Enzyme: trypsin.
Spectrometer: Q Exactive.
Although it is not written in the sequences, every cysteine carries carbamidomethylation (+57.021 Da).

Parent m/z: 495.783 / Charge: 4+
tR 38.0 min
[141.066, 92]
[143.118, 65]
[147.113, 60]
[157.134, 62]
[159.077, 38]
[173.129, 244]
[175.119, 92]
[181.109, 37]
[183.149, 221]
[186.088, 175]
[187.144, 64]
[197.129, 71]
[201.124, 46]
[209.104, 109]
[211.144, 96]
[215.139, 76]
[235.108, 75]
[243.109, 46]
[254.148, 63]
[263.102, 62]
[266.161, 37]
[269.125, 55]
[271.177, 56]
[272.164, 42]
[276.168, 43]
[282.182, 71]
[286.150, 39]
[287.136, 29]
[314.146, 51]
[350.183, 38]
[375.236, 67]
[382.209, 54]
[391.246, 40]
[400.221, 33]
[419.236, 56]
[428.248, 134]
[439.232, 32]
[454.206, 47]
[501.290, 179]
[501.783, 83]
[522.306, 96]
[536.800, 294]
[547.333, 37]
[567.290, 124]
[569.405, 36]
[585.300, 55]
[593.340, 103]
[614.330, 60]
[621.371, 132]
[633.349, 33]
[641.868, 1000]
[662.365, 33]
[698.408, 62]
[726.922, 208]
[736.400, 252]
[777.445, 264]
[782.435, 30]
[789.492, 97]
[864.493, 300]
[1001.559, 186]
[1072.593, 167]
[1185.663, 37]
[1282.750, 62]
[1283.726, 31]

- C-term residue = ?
  R, that is, arginine.

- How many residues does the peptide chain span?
  Length: 20 residues.

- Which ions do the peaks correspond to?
  175.119: y1 +R
276.168: y2 +T
375.236: y3 +V
522.306: y4 +F
621.371: y5 +V
736.400: y6 +D
864.493: y7 +K
1001.559: y8 +H
1072.593: y9 +A
536.800: y9 2+
593.340: y10 2+ +I
641.868: y11 2+ +P
428.248: y11 3+
698.408: y12 2+ +L
726.922: y13 2+ +G
777.445: y14 2+ +T
186.088: b3 +GAG
243.109: b4 +G
314.146: b5 +A
585.300: b8 +LTG
633.349: y11-NH3 2+
567.290: b8-H2O
286.150: a5
141.066: internal TG-H2O
159.077: internal TG
173.129: internal VT-CO
181.109: internal AH-CO
183.149: internal LP-CO
187.144: internal LT-CO
197.129: internal LT-H2O
201.124: internal VT
209.104: internal AH
211.144: internal LP
215.139: internal LT
266.161: internal HK
282.182: internal PIA
547.333: internal PIAHK
662.365: internal PIAHKD

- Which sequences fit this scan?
  1) GAGGALTGLPIAHKDVFVTR [almost certain, 99%]

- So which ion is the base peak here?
  The ion at m/z 641.868 is y11 2+, corresponding to the last 11 residues (PIAHKDVFVTR), charge 2+.

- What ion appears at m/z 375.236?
  m/z 375.236 is assigned as y3, that is, the last 3 residues (VTR), charge 1+.

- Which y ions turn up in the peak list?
  y1, y2, y3, y4, y5, y6, y7, y8, y9, y10, y11, y12, y13 and y14.

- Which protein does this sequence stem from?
  Glutamyl-tRNA(Gln) amidotransferase subunit A (gatA, A0AAQ0F7X7, Burkholderia cepacia), residues 62 to 81; it is shared, with other genes numbering 1.